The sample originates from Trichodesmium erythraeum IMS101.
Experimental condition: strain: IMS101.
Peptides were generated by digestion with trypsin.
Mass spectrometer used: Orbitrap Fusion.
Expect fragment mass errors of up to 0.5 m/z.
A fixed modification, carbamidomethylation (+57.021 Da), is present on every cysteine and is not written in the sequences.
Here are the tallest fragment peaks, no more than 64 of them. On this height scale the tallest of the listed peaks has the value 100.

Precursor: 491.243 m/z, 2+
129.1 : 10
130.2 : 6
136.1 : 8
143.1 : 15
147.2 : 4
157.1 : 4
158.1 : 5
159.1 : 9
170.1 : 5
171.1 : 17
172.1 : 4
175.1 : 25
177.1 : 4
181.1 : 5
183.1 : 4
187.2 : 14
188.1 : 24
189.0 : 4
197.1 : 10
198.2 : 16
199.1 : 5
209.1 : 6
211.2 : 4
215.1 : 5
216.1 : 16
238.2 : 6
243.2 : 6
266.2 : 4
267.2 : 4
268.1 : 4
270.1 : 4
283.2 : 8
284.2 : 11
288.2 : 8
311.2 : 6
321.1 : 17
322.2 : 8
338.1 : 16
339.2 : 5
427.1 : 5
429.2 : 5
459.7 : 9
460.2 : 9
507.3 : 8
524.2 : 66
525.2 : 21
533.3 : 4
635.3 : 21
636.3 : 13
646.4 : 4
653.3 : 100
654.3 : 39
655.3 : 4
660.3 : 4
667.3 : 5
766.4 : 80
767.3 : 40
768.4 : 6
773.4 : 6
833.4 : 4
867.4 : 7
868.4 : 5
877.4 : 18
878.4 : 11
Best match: NTIEWYR
Confidence: 99%
Mods: none | Molecular formula: C45H64N12O13 | Calculated mass: 980.4716 Da | Share of listed intensity explained: 63% | Backbone bonds with an ion: 6 of 6 | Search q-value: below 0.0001 | Source protein: GDP-L-fucose synthase (fcl, Q118X7) | Protein positions: 304-310 | Species: Trichodesmium erythraeum | Measured neutral mass: 980.471 Da | Stretches of unproven order: none
Explained peaks: 136.1 -> imm Y, 157.1 -> y1-H2O, 158.1 -> y1-NH3, 159.1 -> imm W, 175.1 -> y1, 188.1 -> a2, 198.2 -> b2-H2O, 216.1 -> b2, 311.2 -> b3-H2O, 321.1 -> y2-NH3, 338.1 -> y2, 507.3 -> y3-NH3, 524.2 -> y3, 525.2 -> y3 isotope, 635.3 -> y4-H2O, 653.3 -> y4, 654.3 -> y4 isotope, 766.4 -> y5, 767.3 -> y5 isotope, 867.4 -> y6